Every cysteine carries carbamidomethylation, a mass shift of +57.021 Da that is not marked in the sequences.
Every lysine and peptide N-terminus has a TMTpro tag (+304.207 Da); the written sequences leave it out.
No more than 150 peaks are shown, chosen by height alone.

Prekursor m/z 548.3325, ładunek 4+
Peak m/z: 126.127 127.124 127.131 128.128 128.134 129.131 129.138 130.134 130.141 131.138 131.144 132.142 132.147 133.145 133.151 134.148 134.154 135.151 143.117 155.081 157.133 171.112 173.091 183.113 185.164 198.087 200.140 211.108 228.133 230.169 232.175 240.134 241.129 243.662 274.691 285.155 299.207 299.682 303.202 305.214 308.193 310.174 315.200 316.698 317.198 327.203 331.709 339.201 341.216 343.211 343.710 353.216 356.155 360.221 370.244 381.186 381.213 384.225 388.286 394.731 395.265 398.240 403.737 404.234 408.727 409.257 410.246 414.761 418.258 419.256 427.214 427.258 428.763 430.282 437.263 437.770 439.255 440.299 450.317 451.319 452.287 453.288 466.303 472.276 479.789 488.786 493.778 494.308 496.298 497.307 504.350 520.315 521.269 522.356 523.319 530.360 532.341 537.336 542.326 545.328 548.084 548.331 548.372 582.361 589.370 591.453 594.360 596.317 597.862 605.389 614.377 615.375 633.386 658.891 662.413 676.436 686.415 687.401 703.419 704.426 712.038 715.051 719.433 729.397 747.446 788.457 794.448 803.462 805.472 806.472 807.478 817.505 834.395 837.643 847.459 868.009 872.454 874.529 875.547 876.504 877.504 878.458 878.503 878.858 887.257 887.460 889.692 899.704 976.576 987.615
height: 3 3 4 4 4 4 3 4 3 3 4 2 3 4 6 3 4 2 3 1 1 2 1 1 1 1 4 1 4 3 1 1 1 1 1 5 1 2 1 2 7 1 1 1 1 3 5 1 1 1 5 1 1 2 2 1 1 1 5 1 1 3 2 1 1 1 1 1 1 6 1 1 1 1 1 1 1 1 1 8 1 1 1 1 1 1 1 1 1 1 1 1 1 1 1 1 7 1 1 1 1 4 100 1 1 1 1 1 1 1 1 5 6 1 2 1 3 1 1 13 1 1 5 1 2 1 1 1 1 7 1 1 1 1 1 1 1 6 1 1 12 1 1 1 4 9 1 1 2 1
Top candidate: NLTALGLNLVASGGT[-18.0106]AK - fairly high, 90%
Modified residues: dehydration on T15
Monoisotopic mass: 2189.3029 Da
Backbone bonds with an ion: 16 of 16
Precursor neutral mass: 2189.301 Da
Order not shown by the fragments: none
Annotated peaks:
ion	m/z
b4	704.426
y7	877.504
y1	451.319
y6	806.472
b2	532.341
b1	419.256
b6	874.529
b3	633.386
reporter ion	133.151
y4^2	331.709
b3-18	615.375
y5	719.433
int(GLN)	285.155
reporter ion	133.145
int(LN)	228.133
reporter ion	131.144
reporter ion	129.131
reporter ion	128.128
reporter ion	127.131
reporter ion	128.134
int(LN-28)	200.140
reporter ion	134.154
reporter ion	130.134
precursor^4	548.331
reporter ion	132.147
reporter ion	130.141
reporter ion	129.138
int(NLV)	327.203
reporter ion	127.124
reporter ion	131.138
reporter ion	134.148
int(LG-28)	143.117
b4-18	686.415
int(LGLN)	398.240
reporter ion	126.127
y8	976.576
y6^2	403.737
int(LG)	171.112
reporter ion	132.142
reporter ion	135.151
y4	662.413
intact tag	305.214
y5^2	360.221
y7 13C	878.503
y11^2	658.891
y8^2	488.786
a2	504.350
y6 13C	807.478
y7^2	439.255
y6-18	788.457
y12^2	687.401
b5	817.505
y3^2	303.202
y3	605.389
int(GGT[-18.0106])	198.087
y6-18^2	394.731
y8-18^2	479.789
y2	522.356
int(LNL)	341.216
b7	987.615
int(T[-18.0106]A)	155.081
y9^2	545.328
int(TA)	173.091

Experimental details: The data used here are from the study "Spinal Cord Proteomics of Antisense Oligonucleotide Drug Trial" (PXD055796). The sample originates from Homo sapiens. Sample details: run type: fraction series; material: spinal cord tissue; extract: high-pH reversed-phase peptide fraction; fraction: 43. Enzyme used for proteolysis: trypsin. The peptide ions were fragmented by HCD; the mass spectrometer was Orbitrap Astral.